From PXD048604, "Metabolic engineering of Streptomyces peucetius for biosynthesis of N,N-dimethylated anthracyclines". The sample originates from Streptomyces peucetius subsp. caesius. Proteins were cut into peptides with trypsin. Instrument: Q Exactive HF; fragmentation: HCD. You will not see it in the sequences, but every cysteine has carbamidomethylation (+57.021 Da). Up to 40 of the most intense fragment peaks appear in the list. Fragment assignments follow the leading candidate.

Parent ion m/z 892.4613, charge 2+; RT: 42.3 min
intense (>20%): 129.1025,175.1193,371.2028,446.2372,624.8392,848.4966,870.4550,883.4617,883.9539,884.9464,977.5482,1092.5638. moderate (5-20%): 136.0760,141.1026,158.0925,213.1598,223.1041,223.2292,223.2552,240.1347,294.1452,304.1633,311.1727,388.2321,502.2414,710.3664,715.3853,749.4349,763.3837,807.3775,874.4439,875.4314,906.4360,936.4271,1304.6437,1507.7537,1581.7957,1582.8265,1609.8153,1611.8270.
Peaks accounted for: 175.12 (y1); 388.23 (y4); 749.43 (y7); 848.50 (y8); 977.55 (y9); 1092.56 (y10); 624.84 (y11^2+); 807.38 (b6); 936.43 (b7); 1609.82 (b14); 158.09 (y1-NH3); 371.20 (y4-NH3); 1507.75 (y13-NH3); 883.46 (prec-H2O^2+); 883.95 (prec-NH3^2+)
Match: MKFERDEVTFLGGVR
Confidence in the match: uncertain
Close rivals: MKFERDEVTFIGGVR (uncertain)
I/L variants: identical fragment masses.